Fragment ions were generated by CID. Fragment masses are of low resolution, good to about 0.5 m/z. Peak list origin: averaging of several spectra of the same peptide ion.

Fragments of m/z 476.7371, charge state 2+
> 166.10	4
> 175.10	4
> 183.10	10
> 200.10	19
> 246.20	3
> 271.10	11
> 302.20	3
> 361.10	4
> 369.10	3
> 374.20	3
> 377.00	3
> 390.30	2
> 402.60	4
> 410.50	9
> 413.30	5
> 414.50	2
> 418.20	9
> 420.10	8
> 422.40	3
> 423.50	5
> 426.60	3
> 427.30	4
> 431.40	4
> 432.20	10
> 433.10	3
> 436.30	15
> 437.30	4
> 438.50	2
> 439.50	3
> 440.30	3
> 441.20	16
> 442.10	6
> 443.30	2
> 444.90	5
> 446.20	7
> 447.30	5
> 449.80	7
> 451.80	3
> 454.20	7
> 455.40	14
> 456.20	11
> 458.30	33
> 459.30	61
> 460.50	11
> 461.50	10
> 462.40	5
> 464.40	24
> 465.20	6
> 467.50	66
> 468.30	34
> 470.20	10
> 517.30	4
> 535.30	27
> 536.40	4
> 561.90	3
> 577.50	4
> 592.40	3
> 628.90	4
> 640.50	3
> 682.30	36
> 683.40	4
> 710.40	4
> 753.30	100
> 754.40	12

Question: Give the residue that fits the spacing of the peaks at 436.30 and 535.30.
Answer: Subtraction gives 99.00, which matches the residue mass of valine (V) (99.07).

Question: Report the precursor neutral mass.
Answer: The value is 951.460 Da, the product of (m/z − 1.00728) and 2.

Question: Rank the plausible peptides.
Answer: AQAFVM[Oxidation]NR [high]

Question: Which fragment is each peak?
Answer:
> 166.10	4 n/a
> 175.10	4 y(1)
> 183.10	10 b(2)-NH3
> 200.10	19 b(2)
> 246.20	3 n/a
> 271.10	11 b(3)
> 302.20	3 n/a
> 361.10	4 n/a
> 369.10	3 n/a
> 374.20	3 n/a
> 377.00	3 n/a
> 390.30	2 n/a
> 402.60	4 n/a
> 410.50	9 n/a
> 413.30	5 n/a
> 414.50	2 n/a
> 418.20	9 b(4) or y(3)-H2O
> 420.10	8 n/a
> 422.40	3 n/a
> 423.50	5 n/a
> 426.60	3 n/a
> 427.30	4 n/a
> 431.40	4 n/a
> 432.20	10 n/a
> 433.10	3 n/a
> 436.30	15 y(3)
> 437.30	4 y(3) 13C
> 438.50	2 n/a
> 439.50	3 n/a
> 440.30	3 n/a
> 441.20	16 y(7)²⁺
> 442.10	6 n/a
> 443.30	2 n/a
> 444.90	5 n/a
> 446.20	7 n/a
> 447.30	5 n/a
> 449.80	7 n/a
> 451.80	3 n/a
> 454.20	7 n/a
> 455.40	14 n/a
> 456.20	11 n/a
> 458.30	33 n/a
> 459.30	61 n/a
> 460.50	11 n/a
> 461.50	10 n/a
> 462.40	5 n/a
> 464.40	24 n/a
> 465.20	6 n/a
> 467.50	66 prec-H2O²⁺
> 468.30	34 n/a
> 470.20	10 n/a
> 517.30	4 b(5)
> 535.30	27 y(4)
> 536.40	4 y(4) 13C
> 561.90	3 n/a
> 577.50	4 n/a
> 592.40	3 n/a
> 628.90	4 n/a
> 640.50	3 n/a
> 682.30	36 y(5)
> 683.40	4 y(5) 13C
> 710.40	4 n/a
> 753.30	100 y(6)
> 754.40	12 y(6) 13C